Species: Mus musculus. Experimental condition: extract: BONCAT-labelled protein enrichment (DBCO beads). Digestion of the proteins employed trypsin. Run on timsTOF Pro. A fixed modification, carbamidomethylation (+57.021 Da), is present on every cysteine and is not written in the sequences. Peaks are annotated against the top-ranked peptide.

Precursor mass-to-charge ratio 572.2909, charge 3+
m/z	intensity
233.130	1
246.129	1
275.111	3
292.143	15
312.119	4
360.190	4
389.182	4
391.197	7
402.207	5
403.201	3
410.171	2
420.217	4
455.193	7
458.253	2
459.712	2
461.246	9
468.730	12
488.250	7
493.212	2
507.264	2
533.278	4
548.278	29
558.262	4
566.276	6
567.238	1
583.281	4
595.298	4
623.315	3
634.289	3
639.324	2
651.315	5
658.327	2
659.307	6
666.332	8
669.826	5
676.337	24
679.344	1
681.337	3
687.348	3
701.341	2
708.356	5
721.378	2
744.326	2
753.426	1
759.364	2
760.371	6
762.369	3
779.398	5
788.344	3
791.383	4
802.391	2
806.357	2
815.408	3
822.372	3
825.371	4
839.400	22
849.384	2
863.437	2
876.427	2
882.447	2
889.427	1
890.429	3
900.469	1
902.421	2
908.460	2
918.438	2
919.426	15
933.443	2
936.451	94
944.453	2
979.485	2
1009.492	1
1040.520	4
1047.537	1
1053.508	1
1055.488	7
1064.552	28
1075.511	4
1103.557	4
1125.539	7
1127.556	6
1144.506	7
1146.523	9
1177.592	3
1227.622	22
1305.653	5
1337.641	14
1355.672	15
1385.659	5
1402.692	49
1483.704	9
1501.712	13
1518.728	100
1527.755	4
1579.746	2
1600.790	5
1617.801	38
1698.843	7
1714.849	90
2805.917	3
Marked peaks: y4 461.246, y5 +S 548.278, y6 +Q 676.337, y7 +Y 839.400, y8 +P 936.451, y8²⁺ 468.730, y9 +K 1064.552, y10 +Y 1227.622, y11 +Q 1355.672, y12 +Y 1518.728, y13 +V 1617.801, b3 +PVY 360.190, b4 +Q 488.250, b5 +Y 651.315, b6 +K 779.398, y6-H2O 658.327, y6-NH3 659.307, y7-NH3 822.372, y8-H2O 918.438, y8-NH3 919.426, y11-NH3²⁺ 669.826, y12-NH3 1501.712, y13-NH3 1600.790, b5-NH3 634.289, a5 623.315, precursor 1714.849, PYQ internal 389.182, VYQ internal 391.197, YQY internal 455.193
What it could be: {"PVYQYKPYQSSQAR": 0.99}
Mods: none | Formula: C78H115N21O23 | Mass error: +2.0 ppm | Intensity explained: 66% | Bonds covered: 10 of 13 | Source protein: Rho GTPase-activating protein 32 (Arhgap32, Q811P8) | Position in protein: 1619-1632 | Protein's organism: Mus musculus